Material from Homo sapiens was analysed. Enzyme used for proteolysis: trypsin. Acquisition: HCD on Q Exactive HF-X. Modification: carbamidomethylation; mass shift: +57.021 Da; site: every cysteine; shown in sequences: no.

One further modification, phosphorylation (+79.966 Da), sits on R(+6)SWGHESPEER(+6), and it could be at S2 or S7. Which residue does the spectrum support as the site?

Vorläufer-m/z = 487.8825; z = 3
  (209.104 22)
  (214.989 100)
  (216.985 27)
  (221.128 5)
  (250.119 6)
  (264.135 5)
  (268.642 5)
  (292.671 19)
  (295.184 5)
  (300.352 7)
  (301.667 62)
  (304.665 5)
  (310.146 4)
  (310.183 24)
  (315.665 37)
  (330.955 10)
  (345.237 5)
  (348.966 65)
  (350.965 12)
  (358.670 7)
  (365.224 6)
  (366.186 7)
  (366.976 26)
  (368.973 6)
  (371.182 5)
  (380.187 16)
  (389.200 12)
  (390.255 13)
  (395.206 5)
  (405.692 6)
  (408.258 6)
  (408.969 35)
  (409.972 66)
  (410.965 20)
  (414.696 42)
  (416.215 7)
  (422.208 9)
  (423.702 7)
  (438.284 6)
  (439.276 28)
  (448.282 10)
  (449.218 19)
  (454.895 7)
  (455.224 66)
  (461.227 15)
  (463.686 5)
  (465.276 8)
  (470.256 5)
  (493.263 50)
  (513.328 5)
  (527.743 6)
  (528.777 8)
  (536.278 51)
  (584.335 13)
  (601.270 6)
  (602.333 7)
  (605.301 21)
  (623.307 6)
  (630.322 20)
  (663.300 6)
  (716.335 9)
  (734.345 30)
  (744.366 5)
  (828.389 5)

S7 accounts for b5 2+ at 315.665, b4 at 493.263 and b5 at 630.322, which S2 cannot do. The site of modification is S7; the peptide is R(+6)SWGHES(ph)PEER(+6).

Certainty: 99%
What each peak is: {"268.642": "y4 2+", "310.183": "y2", "315.665": "b5 2+", "371.182": "b6-H2O 2+", "380.187": "b6 2+", "414.696": "b7-H3PO4 2+", "455.224": "precursor-H3PO4 3+", "463.686": "b7 2+", "493.263": "b4", "527.743": "b9-H3PO4 2+", "536.278": "y4", "601.270": "y10-H3PO4 2+", "605.301": "y5-H3PO4", "630.322": "b5", "734.345": "y6-H3PO4", "828.389": "b7-H3PO4"}